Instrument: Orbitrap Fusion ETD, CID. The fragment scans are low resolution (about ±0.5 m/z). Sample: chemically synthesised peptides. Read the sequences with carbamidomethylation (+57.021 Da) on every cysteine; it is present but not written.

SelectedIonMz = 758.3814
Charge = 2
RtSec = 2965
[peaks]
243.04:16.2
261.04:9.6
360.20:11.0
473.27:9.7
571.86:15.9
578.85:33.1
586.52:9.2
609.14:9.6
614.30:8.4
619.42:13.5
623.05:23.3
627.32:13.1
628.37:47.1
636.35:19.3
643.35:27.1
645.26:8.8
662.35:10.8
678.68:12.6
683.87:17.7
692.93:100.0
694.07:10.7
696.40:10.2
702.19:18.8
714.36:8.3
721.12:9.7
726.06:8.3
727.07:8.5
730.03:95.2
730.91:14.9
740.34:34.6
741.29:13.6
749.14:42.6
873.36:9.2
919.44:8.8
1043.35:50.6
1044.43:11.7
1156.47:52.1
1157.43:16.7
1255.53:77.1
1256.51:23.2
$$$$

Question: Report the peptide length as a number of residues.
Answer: Peptide length = 13 residues.

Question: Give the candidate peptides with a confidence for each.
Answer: IFHDCEAGLLVEL 98%

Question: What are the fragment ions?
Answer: 243.04: y2-H2O or b2-H2O, 261.04: y2 or b2, 360.20: y3, 473.27: y4, 578.85: b10^2, 619.42: y11-H2O^2 or b11-H2O^2, 628.37: y11^2 or b11^2, 643.35: y6, 645.26: a5, 692.93: b12^2 or y12-H2O^2, 696.40: y7-H2O, 714.36: y7, 749.14: precursor-H2O^2, 873.36: b7, 1043.35: b9, 1044.43: b9 M+1, 1156.47: b10, 1157.43: b10 M+1, 1255.53: y11, 1256.51: y11 M+1